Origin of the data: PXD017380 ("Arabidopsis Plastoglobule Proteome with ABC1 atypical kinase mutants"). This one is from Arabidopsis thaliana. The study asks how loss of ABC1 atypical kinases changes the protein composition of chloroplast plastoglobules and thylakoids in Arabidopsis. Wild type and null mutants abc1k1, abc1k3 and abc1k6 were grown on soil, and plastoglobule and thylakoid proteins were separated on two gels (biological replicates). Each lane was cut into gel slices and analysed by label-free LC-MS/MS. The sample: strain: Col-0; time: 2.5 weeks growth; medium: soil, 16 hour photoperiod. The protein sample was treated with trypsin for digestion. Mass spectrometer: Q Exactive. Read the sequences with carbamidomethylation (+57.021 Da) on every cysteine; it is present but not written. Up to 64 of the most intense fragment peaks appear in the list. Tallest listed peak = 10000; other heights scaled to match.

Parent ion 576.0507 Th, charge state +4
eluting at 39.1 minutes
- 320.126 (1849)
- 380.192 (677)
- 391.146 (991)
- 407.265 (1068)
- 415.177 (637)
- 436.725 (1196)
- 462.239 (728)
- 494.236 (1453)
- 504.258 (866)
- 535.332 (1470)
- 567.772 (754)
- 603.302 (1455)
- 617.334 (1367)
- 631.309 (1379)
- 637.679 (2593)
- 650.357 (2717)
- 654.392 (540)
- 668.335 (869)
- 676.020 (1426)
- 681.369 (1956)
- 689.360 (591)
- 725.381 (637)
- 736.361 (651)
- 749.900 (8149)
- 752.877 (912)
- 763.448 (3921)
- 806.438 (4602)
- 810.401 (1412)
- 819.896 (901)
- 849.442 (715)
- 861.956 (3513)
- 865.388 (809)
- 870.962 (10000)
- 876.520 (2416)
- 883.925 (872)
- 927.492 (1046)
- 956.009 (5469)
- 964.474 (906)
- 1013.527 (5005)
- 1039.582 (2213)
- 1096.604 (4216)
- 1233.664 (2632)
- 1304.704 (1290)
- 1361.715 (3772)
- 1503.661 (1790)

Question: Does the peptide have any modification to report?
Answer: No, none.

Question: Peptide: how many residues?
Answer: The peptide is 21 residues long.

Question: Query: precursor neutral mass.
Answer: Neutral mass = 4 × (m/z − 1.00728) = 2300.174 Da.

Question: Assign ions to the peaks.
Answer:
y3 +FLK	407.265
y4 +Q	535.332
y5 +D	650.357
y6 +I	763.448
y7 +L	876.520
y8 +Y	1039.582
y9 +G	1096.604
y10 +H	1233.664
y10^2	617.334
y11 +A	1304.704
y12 +G	1361.715
y12^2	681.369
y13^2 +H	749.900
y14^2 +I	806.438
y15^2 +E	870.962
y16^2 +I	927.492
y17^2 +G	956.009
y17^3	637.679
y18^2 +D	1013.527
y18^3	676.020
b17^2	883.925
y15-H2O^2	861.956
internal GFD	320.126
internal EIH	380.192

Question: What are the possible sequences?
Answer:
- AGFDGIEIHGAHGYLIDQFLK: 99%

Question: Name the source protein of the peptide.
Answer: 12-oxophytodienoate reductase 3 (OPR3, Q9FUP0), residues 178 to 198 (other genes whose proteins hold it: 3).

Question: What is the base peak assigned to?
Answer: The peak at m/z 870.962 comes from y15^2, that is, the last 15 residues (EIHGAHGYLIDQFLK), charge 2+.